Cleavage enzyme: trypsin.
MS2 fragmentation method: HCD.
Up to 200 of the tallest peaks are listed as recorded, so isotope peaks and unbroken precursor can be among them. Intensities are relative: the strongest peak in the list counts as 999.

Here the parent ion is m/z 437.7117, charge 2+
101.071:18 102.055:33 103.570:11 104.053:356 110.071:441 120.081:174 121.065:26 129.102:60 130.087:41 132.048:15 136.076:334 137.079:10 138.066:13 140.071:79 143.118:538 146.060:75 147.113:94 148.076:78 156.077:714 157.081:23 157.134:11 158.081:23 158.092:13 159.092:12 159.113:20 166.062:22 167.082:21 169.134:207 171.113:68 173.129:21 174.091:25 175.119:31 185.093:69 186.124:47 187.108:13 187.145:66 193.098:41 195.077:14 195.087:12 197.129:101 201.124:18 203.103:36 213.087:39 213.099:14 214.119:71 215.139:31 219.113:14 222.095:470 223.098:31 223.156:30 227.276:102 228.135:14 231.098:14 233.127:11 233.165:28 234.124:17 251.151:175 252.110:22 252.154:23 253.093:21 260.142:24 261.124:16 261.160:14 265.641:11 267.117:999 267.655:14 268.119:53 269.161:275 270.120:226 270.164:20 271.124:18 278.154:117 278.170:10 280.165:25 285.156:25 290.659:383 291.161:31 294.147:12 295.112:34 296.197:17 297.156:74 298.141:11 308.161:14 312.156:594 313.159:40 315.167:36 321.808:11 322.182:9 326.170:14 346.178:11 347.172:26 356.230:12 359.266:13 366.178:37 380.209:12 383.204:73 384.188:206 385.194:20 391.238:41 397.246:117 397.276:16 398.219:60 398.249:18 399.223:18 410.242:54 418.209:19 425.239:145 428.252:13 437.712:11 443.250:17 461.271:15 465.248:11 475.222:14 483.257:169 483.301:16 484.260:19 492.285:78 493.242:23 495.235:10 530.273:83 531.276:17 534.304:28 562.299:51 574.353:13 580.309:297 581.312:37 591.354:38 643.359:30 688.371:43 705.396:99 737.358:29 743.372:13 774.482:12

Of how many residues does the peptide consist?
7 residues in total.

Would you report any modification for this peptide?
No, nothing to report.

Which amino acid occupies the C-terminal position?
H, histidine.

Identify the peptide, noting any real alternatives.
MYPVDLH (confidence 99%)

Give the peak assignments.
imm(M) at 104.053, imm(H) at 110.071, imm(Y) at 136.076, imm(Y) M+1 at 137.079, y1-18 at 138.066, y1 at 156.077, y1 M+1 at 157.081, internal PV-28 at 169.134, internal PV at 197.129, y4-18^2 at 233.127, y2-18 at 251.151, y2-18 M+1 at 252.154, internal YP at 261.124, a2 at 267.117, a2 M+1 at 268.119, y2 at 269.161, y2 M+1 at 270.164, y5^2 at 290.659, y5^2 M+1 at 291.161, b2 at 295.112, internal PVD at 312.156, internal PVD M+1 at 313.159, y3-18 at 366.178, y3 at 384.188, y3 M+1 at 385.194, internal PVDL at 425.239, prec^2 at 437.712, y4-18 at 465.248, internal YPVD at 475.222, y4 at 483.257, y4 M+1 at 484.260, y5-18 at 562.299, y5 at 580.309, y5 M+1 at 581.312, y6 at 743.372